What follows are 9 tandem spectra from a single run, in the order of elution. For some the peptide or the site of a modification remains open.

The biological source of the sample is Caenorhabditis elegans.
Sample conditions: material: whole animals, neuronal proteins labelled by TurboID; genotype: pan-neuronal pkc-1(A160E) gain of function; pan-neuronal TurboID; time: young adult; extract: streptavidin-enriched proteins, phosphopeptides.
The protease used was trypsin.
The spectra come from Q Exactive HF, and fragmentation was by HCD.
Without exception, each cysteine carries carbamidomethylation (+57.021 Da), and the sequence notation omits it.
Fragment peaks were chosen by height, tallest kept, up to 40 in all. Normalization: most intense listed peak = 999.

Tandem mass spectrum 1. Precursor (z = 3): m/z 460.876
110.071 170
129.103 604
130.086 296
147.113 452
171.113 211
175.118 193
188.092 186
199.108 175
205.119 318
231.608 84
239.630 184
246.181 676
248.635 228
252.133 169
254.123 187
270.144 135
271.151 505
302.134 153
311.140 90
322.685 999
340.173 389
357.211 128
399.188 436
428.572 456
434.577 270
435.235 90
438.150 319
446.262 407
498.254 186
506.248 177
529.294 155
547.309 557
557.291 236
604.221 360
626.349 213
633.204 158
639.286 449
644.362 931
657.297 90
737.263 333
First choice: NRS[+79.9663]PSDPTAEVK
Confidence: near certain, 99%
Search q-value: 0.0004 | Taxon: Caenorhabditis elegans | Measured neutral mass: 1379.606 Da | Order not fixed by the main ion series: N1-R2, P4-D6, A9-E10
Fragment assignments:
147.113	y1+
246.181	y2+
446.262	y4+
547.309	y5+
644.362	y6+
322.685	y6++
271.151	b2+
438.150	b3+
737.263	b6+
129.103	y1-H2O+
130.086	y1-NH3+
357.211	y3-H2O+
529.294	y5-H2O+
626.349	y6-H2O+
254.123	b2-NH3+
340.173	b3-H3PO4+
604.221	b5-H2O+
639.286	b6-H3PO4+
171.113	int. PT-CO
199.108	int. PT
252.133	int. PTA-H2O
270.144	int. PTA
302.134	int. TAE
399.188	int. PTAE
498.254	int. PTAEV

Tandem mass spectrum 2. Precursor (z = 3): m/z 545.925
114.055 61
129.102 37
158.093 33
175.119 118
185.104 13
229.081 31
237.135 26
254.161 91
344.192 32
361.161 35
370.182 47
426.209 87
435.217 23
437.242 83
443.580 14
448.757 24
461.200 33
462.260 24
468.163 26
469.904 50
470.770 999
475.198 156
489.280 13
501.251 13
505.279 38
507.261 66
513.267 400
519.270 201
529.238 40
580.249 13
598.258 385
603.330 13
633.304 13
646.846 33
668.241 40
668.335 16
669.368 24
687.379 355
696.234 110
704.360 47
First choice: [+42.0106]-ADSGRS[+79.9663]PRPTTGGVR
Confidence: near certain, 99%
Taxon: Caenorhabditis elegans | Measured neutral mass: 1634.753 Da | Order not fixed by the main ion series: S3-R5, P7-R8, P9-T10, T11-V14
Fragment assignments:
175.119	y1+
489.280	y5+
687.379	y7+
344.192	y7++
470.770	y9++
469.904	y13+++
114.055	b1+
229.081	b2+
529.238	b5+
696.234	b6+
475.198	b8++
158.093	y1-NH3+
669.368	y7-H2O+
462.260	y9-NH3++
505.279	y10-H3PO4++
598.258	b6-H3PO4+
426.209	b8-H3PO4++
668.241	a6+
513.267	precursor-H3PO4+++
254.161	int. PR
468.163	int. SGRS[+79.9663]

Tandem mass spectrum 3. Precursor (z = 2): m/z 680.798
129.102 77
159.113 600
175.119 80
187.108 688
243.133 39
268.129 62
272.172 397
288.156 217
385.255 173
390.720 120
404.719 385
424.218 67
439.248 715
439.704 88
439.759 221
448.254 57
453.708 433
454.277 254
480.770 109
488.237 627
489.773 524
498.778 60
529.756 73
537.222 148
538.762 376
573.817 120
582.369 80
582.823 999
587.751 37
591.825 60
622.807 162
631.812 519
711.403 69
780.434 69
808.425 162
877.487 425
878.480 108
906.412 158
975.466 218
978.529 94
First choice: SVTPS[+79.9663]EKS[+79.9663]LPR
Confidence: near certain, 99%
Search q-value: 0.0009 | Taxon: Caenorhabditis elegans | Measured neutral mass: 1359.581 Da | Order not fixed by the main ion series: S1-V2, P4-S8
Fragment assignments:
175.119	y1+
272.172	y2+
385.255	y3+
537.222	y8++
587.751	y9++
187.108	b2+
288.156	b3+
454.277	y4-H3PO4+
582.369	y5-H3PO4+
975.466	y8-H3PO4+
488.237	y8-H3PO4++
538.762	y9-H3PO4++
159.113	a2+
631.812	precursor-H3PO4++

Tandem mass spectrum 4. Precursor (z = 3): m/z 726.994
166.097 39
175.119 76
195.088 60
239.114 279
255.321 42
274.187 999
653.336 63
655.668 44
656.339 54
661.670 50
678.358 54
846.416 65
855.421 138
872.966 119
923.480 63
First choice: HTTVGS[+79.9663]IPAHS[+79.9663]TGRLDDVR
Confidence: long shot, 20%
Other candidates: HTT[+79.9663]VGSIPAHS[+79.9663]TGRLDDVR (long shot, 15%); HTTVGS[+79.9663]IPAHST[+79.9663]GRLDDVR (long shot, 10%); HTT[+79.9663]VGSIPAHST[+79.9663]GRLDDVR (long shot, 10%)
Too few site-determining ions to place the modification firmly.
Measured neutral mass: 2177.960 Da
Fragment assignments, assuming the first:
175.119	y1+
274.187	y2+
239.114	b2+
653.336	y12-H3PO4++
678.358	b7-H3PO4+

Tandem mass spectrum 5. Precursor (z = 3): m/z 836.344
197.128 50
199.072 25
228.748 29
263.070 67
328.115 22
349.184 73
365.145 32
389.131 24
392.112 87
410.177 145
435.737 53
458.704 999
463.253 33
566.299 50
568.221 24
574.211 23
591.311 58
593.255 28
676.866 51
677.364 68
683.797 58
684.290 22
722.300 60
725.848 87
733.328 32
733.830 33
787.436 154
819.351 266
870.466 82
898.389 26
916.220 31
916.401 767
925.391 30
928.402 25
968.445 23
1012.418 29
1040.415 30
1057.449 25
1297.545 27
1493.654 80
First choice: M[+15.9949]DELEKYSSES[+79.9663]PVPPEEDSSR
Confidence: very likely, 85%
Other candidates: M[+15.9949]DELEKYSS[+79.9663]ESPVPPEEDSSR (long shot, 15%)
Too few site-determining ions to place the modification firmly.
Taxon: Caenorhabditis elegans | Measured neutral mass: 2506.010 Da | Order not fixed by the main ion series: M1-D2, L4-Y7, S9-V13, E17-D18, S19-R21
Fragment assignments, assuming the first:
349.184	y3+
593.255	y5+
722.300	y6+
819.351	y7+
410.177	y7++
916.401	y8+
458.704	y8++
263.070	b2+
392.112	b3+
925.391	b7+
1012.418	b8+
898.389	y8-H2O+
928.402	y16-H2O++
199.072	b2-CH4SO+
328.115	b3-CH4SO+
1297.545	b11-H3PO4+
1493.654	b13-H3PO4+
197.128	int. PV
568.221	int. PPEED

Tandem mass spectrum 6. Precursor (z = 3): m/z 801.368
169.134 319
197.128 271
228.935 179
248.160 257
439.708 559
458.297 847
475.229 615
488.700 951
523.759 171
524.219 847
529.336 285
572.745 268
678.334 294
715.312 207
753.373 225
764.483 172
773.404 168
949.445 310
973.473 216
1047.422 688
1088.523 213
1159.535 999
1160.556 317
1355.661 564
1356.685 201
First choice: RVSS[+79.9663]AHEEAPVADAEEDAPLTK
Confidence: toss-up, 45%
Other candidates: RVS[+79.9663]SAHEEAPVADAEEDAPLTK (toss-up, 40%)
Too few site-determining ions to place the modification firmly.
Taxon: Caenorhabditis elegans | Measured neutral mass: 2401.082 Da
Fragment assignments, assuming the first:
248.160	y2+
458.297	y4+
529.336	y5+
773.404	y7+
973.473	y9+
1088.523	y10+
1159.535	y11+
1355.661	y13+
678.334	y13++
488.700	b8++
1047.422	b9+
524.219	b9++
572.745	b10++
715.312	b13++
439.708	b8-H3PO4++
949.445	b9-H3PO4+
475.229	b9-H3PO4++
523.759	b10-H3PO4++
169.134	int. PV-CO
197.128	int. PV

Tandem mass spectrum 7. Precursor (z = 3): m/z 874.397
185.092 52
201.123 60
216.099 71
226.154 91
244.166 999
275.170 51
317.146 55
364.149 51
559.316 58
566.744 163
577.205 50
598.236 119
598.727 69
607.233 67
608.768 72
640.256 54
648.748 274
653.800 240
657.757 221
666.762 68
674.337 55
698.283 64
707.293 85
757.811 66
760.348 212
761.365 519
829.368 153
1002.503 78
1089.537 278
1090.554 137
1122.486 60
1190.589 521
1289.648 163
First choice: KRS[+79.9663]MDEESSTTVTSQISDESVPK
Confidence: long shot, 30%
Other candidates: KRSMDEESS[+79.9663]TTVTSQISDESVPK (long shot, 25%); KRSMDEES[+79.9663]STTVTSQISDESVPK (long shot, 25%); KRSMDEESST[+79.9663]TVTSQISDESVPK (long shot, 5%)
Too few site-determining ions to place the modification firmly.
Taxon: Caenorhabditis elegans | Measured neutral mass: 2620.169 Da
Fragment assignments, assuming the first:
244.166	y2+
559.316	y5+
674.337	y6+
761.365	y7+
1002.503	y9+
1089.537	y10+
1190.589	y11+
1289.648	y12+
666.762	b11++
226.154	y2-H2O+
607.233	b10-H2O++
657.757	b11-H2O++
707.293	b12-H2O++
757.811	b13-H2O++
201.123	int. TV
216.099	int. SQ
317.146	int. TSQ

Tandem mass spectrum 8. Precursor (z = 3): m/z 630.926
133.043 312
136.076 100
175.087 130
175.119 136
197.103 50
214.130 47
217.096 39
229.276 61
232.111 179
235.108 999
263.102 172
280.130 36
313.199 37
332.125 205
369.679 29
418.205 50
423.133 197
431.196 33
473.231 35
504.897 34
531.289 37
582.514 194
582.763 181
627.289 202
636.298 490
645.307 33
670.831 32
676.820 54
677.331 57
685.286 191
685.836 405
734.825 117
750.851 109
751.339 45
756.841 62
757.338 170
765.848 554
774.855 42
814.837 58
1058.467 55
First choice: DFCVGRPSS[+79.9663]CNLNER
Confidence: toss-up, 55%
Other candidates: DFCVGRPS[+79.9663]SCNLNER (toss-up, 40%)
Too few site-determining ions to place the modification firmly.
Taxon: Caenorhabditis elegans | Measured neutral mass: 1889.756 Da
Fragment assignments, assuming the first:
175.119	y1+
418.205	y3+
531.289	y4+
685.286	y11++
734.825	y12++
814.837	y13++
263.102	b2+
423.133	b3+
1058.467	y9-H3PO4+
636.298	y11-H3PO4++
685.836	y12-H3PO4++
765.848	y13-H3PO4++
235.108	a2+
214.130	int. GR
313.199	int. VGR
473.231	int. CVGR
133.043	imm(C(cam))

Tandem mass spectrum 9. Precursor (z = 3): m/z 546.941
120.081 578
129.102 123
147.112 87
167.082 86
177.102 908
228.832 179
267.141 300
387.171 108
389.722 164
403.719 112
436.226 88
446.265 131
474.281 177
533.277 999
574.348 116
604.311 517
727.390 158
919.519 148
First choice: GFLRPSS[+79.9663]PLAPSMAK
Confidence: likely, 70%
Other candidates: GFLRPS[+79.9663]SPLAPSMAK (long shot, 15%)
Too few site-determining ions to place the modification firmly.
Taxon: Caenorhabditis elegans | Measured neutral mass: 1637.801 Da
Fragment assignments, assuming the first:
147.112	y1+
436.226	y4+
533.277	y5+
267.141	y5++
604.311	y6+
474.281	b4+
129.102	y1-H2O+
727.390	b7-H3PO4+
177.102	a2+
387.171	int. APSM
120.081	imm(F)